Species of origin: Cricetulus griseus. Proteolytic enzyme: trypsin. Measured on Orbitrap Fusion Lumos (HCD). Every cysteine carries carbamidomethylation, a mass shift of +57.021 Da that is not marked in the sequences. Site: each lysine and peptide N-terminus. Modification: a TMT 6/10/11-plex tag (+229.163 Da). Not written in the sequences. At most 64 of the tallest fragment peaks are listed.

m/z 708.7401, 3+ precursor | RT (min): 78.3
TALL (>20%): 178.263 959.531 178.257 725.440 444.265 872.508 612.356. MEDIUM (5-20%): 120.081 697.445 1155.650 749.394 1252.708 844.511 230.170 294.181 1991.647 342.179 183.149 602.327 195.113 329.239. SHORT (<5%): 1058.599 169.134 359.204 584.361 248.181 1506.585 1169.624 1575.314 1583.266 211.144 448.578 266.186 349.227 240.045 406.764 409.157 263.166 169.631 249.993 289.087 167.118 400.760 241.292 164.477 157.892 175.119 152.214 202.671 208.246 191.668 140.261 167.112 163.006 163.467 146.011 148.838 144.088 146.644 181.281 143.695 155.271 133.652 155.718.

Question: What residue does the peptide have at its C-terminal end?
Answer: Arginine, symbol R.

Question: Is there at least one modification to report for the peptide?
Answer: No, none to report.

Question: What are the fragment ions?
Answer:
y1 +R 175.119
y3 +PS 359.204
y6 +SGV 602.327
y7 +F 749.394
y9 +PL 959.531
y10 +V 1058.599
y11 +P 1155.650
y12 +P 1252.708
b1 +V 329.239
b2 +D 444.265
b4 +PA 612.356
b5 +L 725.440
b6 +F 872.508
y3-17 342.179
a4 584.361
a5 697.445
a6 844.511
int(PP-28) 167.118
int(PL-28) 183.149
int(PP) 195.113
int(PL) 211.144
int(PPV) 294.181
immonium F 120.081
whole tag 230.170

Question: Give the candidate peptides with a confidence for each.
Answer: {"VDPALFPPVPLFSGVPSR": "99%"}

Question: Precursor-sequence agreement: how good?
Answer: Since the calculated m/z is 708.7400, the error works out to +0.1 ppm.

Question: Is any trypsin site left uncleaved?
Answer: None.

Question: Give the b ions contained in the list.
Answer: b1, b2, b4, b5 and b6.

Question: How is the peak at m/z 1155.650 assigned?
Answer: Ion: y11. m/z: 1155.650. Corresponds to the last 11 residues (PVPLFSGVPSR), charge 1+.